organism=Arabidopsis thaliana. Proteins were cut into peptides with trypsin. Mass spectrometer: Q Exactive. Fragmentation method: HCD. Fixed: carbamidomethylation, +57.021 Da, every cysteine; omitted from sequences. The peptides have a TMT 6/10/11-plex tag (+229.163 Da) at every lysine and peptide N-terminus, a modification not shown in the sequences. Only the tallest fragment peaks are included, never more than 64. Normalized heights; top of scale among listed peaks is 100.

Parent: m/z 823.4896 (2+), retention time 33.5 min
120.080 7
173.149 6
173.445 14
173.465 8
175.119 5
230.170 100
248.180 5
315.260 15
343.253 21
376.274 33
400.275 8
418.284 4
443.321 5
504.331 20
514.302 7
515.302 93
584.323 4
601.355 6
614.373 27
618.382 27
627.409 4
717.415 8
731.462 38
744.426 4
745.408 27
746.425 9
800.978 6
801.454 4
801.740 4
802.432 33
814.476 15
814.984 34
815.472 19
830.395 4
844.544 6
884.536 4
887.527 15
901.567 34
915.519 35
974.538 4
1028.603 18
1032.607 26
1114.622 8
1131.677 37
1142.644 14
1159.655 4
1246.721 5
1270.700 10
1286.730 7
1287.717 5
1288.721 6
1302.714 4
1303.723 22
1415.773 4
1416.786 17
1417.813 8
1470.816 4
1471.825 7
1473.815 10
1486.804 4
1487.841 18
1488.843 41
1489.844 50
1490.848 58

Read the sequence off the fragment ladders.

For precursor m/z 823.4896 and charge 2+: neutral mass 1644.965 Da.

Beginning at water plus a proton (19.018), read the y ions from the C-terminus:
y1 376.274: +357.256 = K(+229.16)
y2 504.331: +128.057 = Q
y3 618.382: +114.051 = N
y4 731.462: +113.080 = L/I
y5 844.544: +113.082 = L/I
y6 901.567: +57.023 = G
y7 1032.607: +131.040 = M
y8 1131.677: +99.070 = V
y10 1303.723: +172.046 = a gap that could be D + G
Remainder from the last y ion to MH+: 342.25 = L/I with the terminal +229.16

b ladder, starting at 1.007 for a proton, read from the N-terminus:
b1 343.253: +342.246 = L/I with the terminal +229.16
b2 400.275: +57.022 = G
b3 515.302: +115.027 = D
b4 614.373: +99.071 = V
b5 745.408: +131.035 = M
b6 802.432: +57.024 = G
b7 915.519: +113.087 = L/I
b8 1028.603: +113.084 = L/I
b9 1142.644: +114.041 = N
b10 1270.700: +128.056 = Q
MH+ less water exceeds the last b ion by 357.26, corresponding to K(+229.16)

The assignment is LGDVMGILNQK, and calculation gives its mass as 1644.964 Da. The steps do not tell L from I, so the letters chosen there are not shown by the ladders.

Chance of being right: 99%
Ion assignments: intact tag 230.17, b3 515.30, y4 731.46, y8 1131.68, b7 915.52, precursor-NH3²⁺ 814.98, y6 901.57, y1 376.27, b6 802.43, b5 745.41, y3 618.38, b4 614.37, y7 1032.61, y10 1303.72, b1 343.25, y2 504.33, b8 1028.60, a1 315.26, precursor-H2O²⁺ 814.48, a7 887.53, b9 1142.64, b10 1270.70, b2 400.28, a5 717.42, y3-NH3 601.36, y5 844.54, y6-NH3 884.54